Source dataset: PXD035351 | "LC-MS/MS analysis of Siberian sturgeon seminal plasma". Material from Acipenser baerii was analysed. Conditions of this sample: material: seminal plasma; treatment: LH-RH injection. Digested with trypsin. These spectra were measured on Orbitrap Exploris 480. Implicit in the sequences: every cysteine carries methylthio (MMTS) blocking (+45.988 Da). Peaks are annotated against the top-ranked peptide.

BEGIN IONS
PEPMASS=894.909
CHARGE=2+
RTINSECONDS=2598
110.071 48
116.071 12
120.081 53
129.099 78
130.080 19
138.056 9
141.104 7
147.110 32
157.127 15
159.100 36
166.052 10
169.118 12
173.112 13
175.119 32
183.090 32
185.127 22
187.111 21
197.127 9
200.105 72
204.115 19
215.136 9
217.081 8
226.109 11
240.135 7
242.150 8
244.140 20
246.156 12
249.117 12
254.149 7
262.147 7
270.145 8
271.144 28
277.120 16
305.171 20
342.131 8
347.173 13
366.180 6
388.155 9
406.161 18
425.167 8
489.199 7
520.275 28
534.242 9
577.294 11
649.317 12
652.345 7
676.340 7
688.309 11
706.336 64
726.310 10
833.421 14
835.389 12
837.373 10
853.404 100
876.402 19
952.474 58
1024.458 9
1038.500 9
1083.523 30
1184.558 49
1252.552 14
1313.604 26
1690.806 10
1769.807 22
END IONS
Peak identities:
m/z 520.275: y5
m/z 649.317: y6 +E
m/z 706.336: y7 +G
m/z 853.404: y8 +F
m/z 952.474: y9 +V
m/z 1083.523: y10 +M
m/z 1184.558: y11 +T
m/z 1313.604: y12 +E
m/z 200.105: b2 +AQ
m/z 347.173: b3 +F
m/z 187.111: y2-NH3
m/z 835.389: y8-H2O
m/z 217.081: int ES
m/z 277.120: int FE
m/z 406.161: int FEE
m/z 120.081: immonium F
What it could be:
1) AQFEETMVFGESQTGK (confidence 99%)
Mods: none
Share of listed intensity explained: 43%
Bonds covered: 10 of 15
Source protein: Arylsulfatase A (EOD39_11381, A0A444UP46)
Position in protein: 487-502
Order taken from the database: A1-Q2, S12-K16